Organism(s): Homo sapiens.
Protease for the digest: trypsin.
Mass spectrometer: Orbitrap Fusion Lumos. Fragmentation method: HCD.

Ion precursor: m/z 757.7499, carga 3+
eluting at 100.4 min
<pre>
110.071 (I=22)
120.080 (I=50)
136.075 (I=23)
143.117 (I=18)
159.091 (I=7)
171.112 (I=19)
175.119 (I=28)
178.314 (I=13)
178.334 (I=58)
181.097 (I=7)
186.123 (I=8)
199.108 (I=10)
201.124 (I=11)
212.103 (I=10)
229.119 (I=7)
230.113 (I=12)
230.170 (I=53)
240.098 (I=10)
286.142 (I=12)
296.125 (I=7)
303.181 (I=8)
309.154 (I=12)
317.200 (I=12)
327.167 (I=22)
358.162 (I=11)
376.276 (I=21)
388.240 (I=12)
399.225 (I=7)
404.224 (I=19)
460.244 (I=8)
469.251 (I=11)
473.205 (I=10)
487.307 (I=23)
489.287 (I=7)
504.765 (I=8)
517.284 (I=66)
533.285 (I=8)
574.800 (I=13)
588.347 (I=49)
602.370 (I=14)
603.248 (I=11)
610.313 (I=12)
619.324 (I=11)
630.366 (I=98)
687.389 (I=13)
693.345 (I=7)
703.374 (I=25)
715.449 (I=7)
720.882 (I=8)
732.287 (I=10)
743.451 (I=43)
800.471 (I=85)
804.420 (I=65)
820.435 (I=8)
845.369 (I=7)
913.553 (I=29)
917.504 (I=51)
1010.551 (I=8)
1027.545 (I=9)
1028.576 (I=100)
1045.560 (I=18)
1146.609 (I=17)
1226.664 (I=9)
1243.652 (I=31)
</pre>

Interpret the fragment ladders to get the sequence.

The precursor is at m/z 757.7499, its charge is 3+, and its neutral mass is 2270.228 Da.

y ladder, read from the C-terminal end, beginning with water plus a proton (19.018):
y1 175.119: +156.101 = R
y2 303.181: +128.062 = Q
y3 404.224: +101.043 = T
y5 588.347: +184.123 = a gap, perhaps A + L/I
y6 703.374: +115.027 = D
y7 804.420: +101.046 = T
y8 917.504: +113.084 = L/I
y9 1045.560: +128.056 = Q
y10 1146.609: +101.049 = T
y11 1243.652: +97.043 = P
Last y -> MH+ (whole peptide): 1027.58 = a gap that this step does not resolve

Reading the b ions from the N-terminus, with a proton (1.007) as the start:
b1 317.200: +316.193 = S with the terminal +229.16
b2 388.240: +71.040 = A
b3 517.284: +129.044 = E
b4 630.366: +113.082 = L/I
b5 743.451: +113.085 = L/I
b6 800.471: +57.020 = G
b7 913.553: +113.082 = L/I
b8 1028.576: +115.023 = D
b10 1226.664: +198.088 = a gap, perhaps P + T

These steps get as far as [+229.1629]-SAELLGLDPTQLTD<184.123>TQR, leaving the gaps open. Leu and Ile weigh the same, so both are written L.

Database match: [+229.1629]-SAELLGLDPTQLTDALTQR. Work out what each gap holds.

AL accounts for the 184.123 gap (calc. 184.121).
Calculated mass 2270.232 Da; observed 2270.228 Da.

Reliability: 99%
Ions assigned: 1028.576 is b8, 630.366 is b4, 800.471 is b6, 517.284 is b3, 804.420 is y7, 230.170 is tag ion, 917.504 is y8, 588.347 is y5, 743.451 is b5, 1243.652 is y11, 913.553 is b7, 175.119 is y1, 703.374 is y6, 327.167 is internal-PTQ, 171.112 is internal-LG, 404.224 is y3, 1045.560 is y9, 143.117 is internal-LG-CO, 1146.609 is y10, 602.370 is a4, 230.113 is internal-TQ, 286.142 is internal-GLD, 309.154 is internal-PTQ-H2O, 388.240 is b2, 317.200 is b1, 201.124 is internal-LD-CO, 199.108 is internal-PT, 212.103 is internal-TQ-H2O, 1226.664 is b10, 1027.545 is y9-H2O, 303.181 is y2, 489.287 is a3, 715.449 is a5, 399.225 is internal-LGLD, 229.119 is internal-LD, 181.097 is internal-PT-H2O